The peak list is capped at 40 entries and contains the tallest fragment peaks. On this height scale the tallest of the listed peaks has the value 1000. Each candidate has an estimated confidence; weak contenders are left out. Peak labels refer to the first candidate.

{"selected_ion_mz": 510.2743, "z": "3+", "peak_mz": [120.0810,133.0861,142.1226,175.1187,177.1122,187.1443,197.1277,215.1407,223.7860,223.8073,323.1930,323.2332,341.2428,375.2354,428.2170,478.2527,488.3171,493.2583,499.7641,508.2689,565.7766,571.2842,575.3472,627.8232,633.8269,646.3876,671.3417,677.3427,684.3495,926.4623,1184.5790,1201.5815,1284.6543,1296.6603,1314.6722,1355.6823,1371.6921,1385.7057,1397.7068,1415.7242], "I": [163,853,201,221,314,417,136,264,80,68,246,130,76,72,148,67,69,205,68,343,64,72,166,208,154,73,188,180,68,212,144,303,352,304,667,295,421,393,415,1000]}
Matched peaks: imm(F) at 120.0810; y1 at 175.1187; a2 at 187.1443; b2-H2O at 197.1277; b2 at 215.1407; y3 at 375.2354; y4 at 488.3171; y10++ at 565.7766; y5 at 575.3472; y6 at 646.3876; y11-NH3 at 1184.5790; y11 at 1201.5815; y12-H2O at 1296.6603; y12 at 1314.6722; y13-H2O at 1397.7068; y13 at 1415.7242
Likeliest peptide: ITLADIFAASILSR with a calcium ion in place of two protons (+37.947 Da) (unlocalised) - very likely, 90%
Source protein: Elongation factor 1-gamma (BJF96_g5925, A0A2J8CL00) | Observed mass: 1527.801 Da

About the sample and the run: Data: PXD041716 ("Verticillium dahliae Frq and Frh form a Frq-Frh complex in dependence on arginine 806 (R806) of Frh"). Sample: Verticillium dahliae JR2. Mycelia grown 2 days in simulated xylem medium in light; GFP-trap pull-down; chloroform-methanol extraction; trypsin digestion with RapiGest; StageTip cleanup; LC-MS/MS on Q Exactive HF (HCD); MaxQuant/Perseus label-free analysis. Experimental condition: strain: JR2; material: mycelium; medium: simulated xylem medium; time: 2 days; extract: GFP pull-down eluate. Digestion enzyme: trypsin. Spectra were acquired on Q Exactive HF. Fragment m/z values are singly charged equivalents where a charge could be assigned, and as recorded otherwise.